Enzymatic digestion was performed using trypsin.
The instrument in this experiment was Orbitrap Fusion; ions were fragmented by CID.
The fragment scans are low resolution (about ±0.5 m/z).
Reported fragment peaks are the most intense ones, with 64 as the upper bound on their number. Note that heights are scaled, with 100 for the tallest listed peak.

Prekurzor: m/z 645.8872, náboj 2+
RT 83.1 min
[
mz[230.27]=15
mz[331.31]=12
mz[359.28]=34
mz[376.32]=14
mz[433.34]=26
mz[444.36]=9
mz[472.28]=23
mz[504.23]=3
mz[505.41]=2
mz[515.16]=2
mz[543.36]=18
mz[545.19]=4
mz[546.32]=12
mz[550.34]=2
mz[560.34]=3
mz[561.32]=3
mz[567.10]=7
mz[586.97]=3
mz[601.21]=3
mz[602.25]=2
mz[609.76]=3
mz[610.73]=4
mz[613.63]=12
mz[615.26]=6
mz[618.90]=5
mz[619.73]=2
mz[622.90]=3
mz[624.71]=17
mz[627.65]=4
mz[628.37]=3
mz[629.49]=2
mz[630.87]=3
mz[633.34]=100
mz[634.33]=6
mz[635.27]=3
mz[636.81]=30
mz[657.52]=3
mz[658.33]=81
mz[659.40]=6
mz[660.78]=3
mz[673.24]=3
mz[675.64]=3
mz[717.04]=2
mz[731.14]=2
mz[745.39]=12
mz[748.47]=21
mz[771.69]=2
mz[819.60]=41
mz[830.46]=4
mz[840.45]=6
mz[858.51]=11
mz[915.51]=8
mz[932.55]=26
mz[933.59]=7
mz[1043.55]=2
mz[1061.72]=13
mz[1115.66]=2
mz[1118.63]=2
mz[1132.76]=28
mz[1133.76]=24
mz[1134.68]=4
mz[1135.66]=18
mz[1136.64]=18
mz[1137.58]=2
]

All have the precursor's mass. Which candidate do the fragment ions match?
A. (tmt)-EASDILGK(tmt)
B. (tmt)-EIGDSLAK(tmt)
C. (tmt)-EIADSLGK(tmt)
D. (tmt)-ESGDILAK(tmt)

Answer: C, (tmt)-EIADSLGK(tmt). For the b and y ions, the match counts are 9 for A, 8 for B, 14 for C and 7 for D.

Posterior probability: 99%
Assignments:
  331.31 a1
  359.28 b1
  376.32 y1
  433.34 y2
  444.36 a2
  472.28 b2
  543.36 b3
  546.32 y3
  633.34 y4
  634.33 y4 iso1
  636.81 precursor-H2O^2+
  658.33 b4
  659.40 b4 iso1
  745.39 b5
  748.47 y5
  819.60 y6
  830.46 a6
  840.45 b6-H2O
  858.51 b6
  932.55 y7
  933.59 y7 iso1